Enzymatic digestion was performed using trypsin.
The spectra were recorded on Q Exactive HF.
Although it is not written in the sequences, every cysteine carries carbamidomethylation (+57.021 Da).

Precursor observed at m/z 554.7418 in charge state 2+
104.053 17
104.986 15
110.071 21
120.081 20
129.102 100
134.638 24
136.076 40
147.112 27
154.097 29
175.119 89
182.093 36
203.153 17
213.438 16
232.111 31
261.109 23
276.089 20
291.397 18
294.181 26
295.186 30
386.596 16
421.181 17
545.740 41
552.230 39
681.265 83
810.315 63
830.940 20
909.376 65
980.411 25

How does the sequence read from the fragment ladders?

Precursor (2+) at m/z 554.7418: neutral mass 1107.469 Da.

y series read C-terminus first; origin at water plus a proton (19.018):
y1 175.119: +156.101 = R
y3 421.181: +246.062 = a mass that would fit D + M
y4 552.230: +131.049 = M
y5 681.265: +129.035 = E
y6 810.315: +129.050 = E
y7 909.376: +99.061 = V
y8 980.411: +71.035 = A
Last y ion to whole peptide (MH+): 128.07 = Q

Result: QAVEEM<gap 246.062>R, incomplete where a mass is shown.

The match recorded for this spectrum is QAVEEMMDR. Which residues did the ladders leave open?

246.062 Da is MD, whose residues add up to 246.067.
Total: 1107.469 Da calculated, 1107.469 Da from the precursor.

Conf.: 0.99
Peak assignments: y1 175.119, y3 421.181, y4 552.230, y5 681.265, y6 810.315, y7 909.376, y8 980.411, b2-H2O 182.093, precursor-H2O 2+ 545.740, imm. M 104.053